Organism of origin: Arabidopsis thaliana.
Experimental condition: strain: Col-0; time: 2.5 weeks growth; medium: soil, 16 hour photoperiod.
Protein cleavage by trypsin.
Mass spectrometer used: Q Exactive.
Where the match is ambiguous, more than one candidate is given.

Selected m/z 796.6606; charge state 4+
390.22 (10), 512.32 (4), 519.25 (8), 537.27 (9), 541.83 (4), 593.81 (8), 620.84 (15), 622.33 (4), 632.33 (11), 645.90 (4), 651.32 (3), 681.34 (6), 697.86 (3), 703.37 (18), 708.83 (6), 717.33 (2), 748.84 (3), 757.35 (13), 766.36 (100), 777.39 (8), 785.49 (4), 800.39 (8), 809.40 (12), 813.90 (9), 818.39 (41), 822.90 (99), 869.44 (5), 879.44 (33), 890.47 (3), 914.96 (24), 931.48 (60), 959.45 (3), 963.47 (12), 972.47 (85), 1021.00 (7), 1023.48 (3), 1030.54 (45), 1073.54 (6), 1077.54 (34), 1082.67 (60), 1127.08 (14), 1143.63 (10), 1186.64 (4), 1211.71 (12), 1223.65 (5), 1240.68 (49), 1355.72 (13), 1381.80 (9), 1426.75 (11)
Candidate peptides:
1. KQEVHTN[Ammonia-loss]GPVLDDDILADPLVIDAIENEK 0.35
2. KQEVHTN[Ammonia-loss]GPVLDDDIIADPLVIDAIENEK 0.35
The I/L forms fit the peaks equally well.
Measured neutral mass: 3182.613 Da
Fragment assignments for the first candidate: 537.27 (b10++); 593.81 (b11++); 620.84 (y11++); 622.33 (b5+); 632.33 (y5+); 651.32 (b12++); 703.37 (y6+); 708.83 (b13++); 757.35 (b14-H2O++); 766.36 (b14++); 800.39 (y7-H2O+); 813.90 (b15-H2O++); 818.39 (y7+); 822.90 (b15++); 879.44 (b16++); 914.96 (b17++); 931.48 (y8+); 963.47 (b18-H2O++); 972.47 (b18++); 1021.00 (b19++); 1030.54 (y9+); 1073.54 (b10+); 1077.54 (b20++); 1127.08 (b21++); 1143.63 (y10+); 1186.64 (b11+); 1223.65 (y11-NH3+); 1240.68 (y11+); 1355.72 (y12+); 1426.75 (y13+)